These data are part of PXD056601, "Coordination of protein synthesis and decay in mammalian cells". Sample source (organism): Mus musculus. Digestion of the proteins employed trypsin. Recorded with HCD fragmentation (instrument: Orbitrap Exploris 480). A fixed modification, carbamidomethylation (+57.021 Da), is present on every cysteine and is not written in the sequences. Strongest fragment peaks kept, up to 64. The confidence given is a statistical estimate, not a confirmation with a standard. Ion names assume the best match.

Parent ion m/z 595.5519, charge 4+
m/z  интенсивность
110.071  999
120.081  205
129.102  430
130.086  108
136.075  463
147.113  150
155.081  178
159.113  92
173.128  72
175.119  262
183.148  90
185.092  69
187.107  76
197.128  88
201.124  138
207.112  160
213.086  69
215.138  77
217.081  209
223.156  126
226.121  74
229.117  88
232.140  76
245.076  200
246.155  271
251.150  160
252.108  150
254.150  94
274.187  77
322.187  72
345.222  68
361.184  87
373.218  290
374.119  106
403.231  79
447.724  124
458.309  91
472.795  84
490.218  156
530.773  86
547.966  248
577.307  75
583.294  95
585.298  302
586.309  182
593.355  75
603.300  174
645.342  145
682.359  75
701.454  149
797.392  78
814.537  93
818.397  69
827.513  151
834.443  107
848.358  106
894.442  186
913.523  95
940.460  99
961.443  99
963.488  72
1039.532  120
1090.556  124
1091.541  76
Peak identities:
110.07 → Imm-H
175.12 → y1+
183.15 → a2+
447.72 → y8++
583.29 → b6+
682.36 → y6+
797.39 → y7+
894.44 → y8+
1090.56 → y10+
Rank 1: LPGMSPANPSLHSPVPDVSHSPR
P(correct): 90%
Molecular formula: C103H163N31O32S
Precursor mass error: -0.7 ppm
Matched intensity: 21%
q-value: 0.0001
Source protein: Mediator of RNA polymerase II transcription subunit 14 (Med14, A2ABV5)
Location: 1129-1151
Precursor neutral mass: 2378.178 Da
Stretches of unproven order: L1-P6, A7-S13, P14-V15, V18-P22